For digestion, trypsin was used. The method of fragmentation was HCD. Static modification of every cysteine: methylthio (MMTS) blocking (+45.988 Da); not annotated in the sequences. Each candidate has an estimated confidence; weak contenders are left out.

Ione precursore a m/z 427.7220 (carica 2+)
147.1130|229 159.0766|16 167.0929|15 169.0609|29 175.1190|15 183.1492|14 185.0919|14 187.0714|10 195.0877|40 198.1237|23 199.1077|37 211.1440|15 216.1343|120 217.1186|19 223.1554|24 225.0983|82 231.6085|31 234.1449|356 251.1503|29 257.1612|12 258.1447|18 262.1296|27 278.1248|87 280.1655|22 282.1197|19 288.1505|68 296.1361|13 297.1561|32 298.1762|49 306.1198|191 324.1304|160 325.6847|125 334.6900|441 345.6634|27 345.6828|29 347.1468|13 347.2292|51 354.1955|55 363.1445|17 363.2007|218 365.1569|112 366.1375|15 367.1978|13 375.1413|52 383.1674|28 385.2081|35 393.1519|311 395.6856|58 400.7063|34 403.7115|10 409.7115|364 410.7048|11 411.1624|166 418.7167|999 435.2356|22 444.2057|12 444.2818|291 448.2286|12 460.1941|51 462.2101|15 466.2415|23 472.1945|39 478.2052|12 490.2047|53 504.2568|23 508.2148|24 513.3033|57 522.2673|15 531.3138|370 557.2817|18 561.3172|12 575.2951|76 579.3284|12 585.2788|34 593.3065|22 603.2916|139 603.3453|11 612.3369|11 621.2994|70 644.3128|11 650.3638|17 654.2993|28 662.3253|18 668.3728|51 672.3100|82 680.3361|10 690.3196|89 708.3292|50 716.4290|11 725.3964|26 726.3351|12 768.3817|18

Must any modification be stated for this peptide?
No reportable modification.

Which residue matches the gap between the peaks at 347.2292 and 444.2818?
The interval measures 97.0526 and matches proline (P), residue mass 97.0528.

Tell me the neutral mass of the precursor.
The value is 853.429 Da, the product of (m/z − 1.00728) and 2.

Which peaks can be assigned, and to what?
y1: 147.1130
a2: 159.0766
GH-CO internal: 167.0929
b2-H2O: 169.0609
PL-CO internal: 183.1492
SP internal: 185.0919
b2: 187.0714
GH internal: 195.0877
PL internal: 211.1440
y2-H2O: 216.1343
y2-NH3: 217.1186
HS internal: 225.0983
y2: 234.1449
SPL-H2O internal: 280.1655
GHS internal: 282.1197
a3: 296.1361
SPL internal: 298.1762
b3-H2O: 306.1198
b3: 324.1304
y6-H2O(2+): 325.6847
y6(2+): 334.6900
b7-H2O(2+): 345.6634
y3: 347.2292
y7-H2O(2+): 354.1955
y7(2+): 363.2007
a4: 383.1674
SPLS internal: 385.2081
b4-H2O: 393.1519
b4: 411.1624
prec-H2O(2+): 418.7167
HSPL internal: 435.2356
y4: 444.2818
b5-H2O: 490.2047
b5: 508.2148
y5-H2O: 513.3033
y5: 531.3138
a6: 593.3065
b6-H2O: 603.2916
b6: 621.2994
y6-H2O: 650.3638
y6: 668.3728
a7: 680.3361
b7-H2O: 690.3196
b7: 708.3292
y7: 725.3964

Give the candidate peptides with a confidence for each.
EGHSPLSK
Conf.: 0.99

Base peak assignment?
The annotation at m/z 418.7167 is prec-H2O(2+), which stands for the whole peptide after loss of water.

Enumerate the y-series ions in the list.
y1, y2, y3, y4, y5, y6 and y7.

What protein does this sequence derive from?
Proliferation marker protein Ki-67 (Mki67, E9PVX6), residues 2330 to 2337.